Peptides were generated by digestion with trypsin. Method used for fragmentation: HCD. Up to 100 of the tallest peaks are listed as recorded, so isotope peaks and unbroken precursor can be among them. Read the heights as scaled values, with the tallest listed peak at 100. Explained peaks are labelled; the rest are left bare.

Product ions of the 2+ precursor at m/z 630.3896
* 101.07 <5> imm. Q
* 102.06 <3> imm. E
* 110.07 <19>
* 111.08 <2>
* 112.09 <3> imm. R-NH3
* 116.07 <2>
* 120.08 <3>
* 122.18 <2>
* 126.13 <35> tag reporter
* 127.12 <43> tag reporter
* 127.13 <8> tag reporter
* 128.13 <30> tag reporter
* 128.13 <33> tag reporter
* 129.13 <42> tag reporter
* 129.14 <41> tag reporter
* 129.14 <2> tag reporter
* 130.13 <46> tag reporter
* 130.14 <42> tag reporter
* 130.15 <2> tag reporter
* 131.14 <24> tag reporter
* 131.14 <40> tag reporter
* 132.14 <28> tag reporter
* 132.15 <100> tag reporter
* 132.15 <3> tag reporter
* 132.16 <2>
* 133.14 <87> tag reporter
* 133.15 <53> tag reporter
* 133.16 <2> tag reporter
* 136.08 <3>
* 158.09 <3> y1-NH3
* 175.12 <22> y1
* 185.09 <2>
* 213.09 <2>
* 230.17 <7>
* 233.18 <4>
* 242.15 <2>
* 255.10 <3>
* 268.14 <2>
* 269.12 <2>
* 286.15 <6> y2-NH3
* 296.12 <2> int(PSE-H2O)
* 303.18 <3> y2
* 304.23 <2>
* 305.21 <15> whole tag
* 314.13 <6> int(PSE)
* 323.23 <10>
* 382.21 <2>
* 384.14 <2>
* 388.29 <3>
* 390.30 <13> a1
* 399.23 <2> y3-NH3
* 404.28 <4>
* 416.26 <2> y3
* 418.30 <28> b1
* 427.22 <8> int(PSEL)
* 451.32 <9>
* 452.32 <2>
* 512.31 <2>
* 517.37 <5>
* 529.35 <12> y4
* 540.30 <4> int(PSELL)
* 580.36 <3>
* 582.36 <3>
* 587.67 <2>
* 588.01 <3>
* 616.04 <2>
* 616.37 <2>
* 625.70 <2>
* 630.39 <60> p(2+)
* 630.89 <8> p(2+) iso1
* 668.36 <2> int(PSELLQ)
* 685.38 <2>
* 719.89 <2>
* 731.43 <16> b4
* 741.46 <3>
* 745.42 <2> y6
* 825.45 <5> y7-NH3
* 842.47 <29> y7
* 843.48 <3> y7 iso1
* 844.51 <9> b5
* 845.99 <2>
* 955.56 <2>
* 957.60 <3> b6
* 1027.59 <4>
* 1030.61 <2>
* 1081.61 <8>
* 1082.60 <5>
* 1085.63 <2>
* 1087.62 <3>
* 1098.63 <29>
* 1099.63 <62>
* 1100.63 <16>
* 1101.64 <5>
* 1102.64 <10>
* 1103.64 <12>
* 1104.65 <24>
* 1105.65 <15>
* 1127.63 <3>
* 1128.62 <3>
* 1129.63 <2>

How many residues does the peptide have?
Peptide length = 8 residues.

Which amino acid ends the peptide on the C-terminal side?
R (arginine).

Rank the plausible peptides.
#1 [TMTpro]-LPSELLQR, probability 99%

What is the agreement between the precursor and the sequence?
The m/z calculates to 630.3858, so the error is +6.1 ppm.

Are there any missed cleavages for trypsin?
There are none.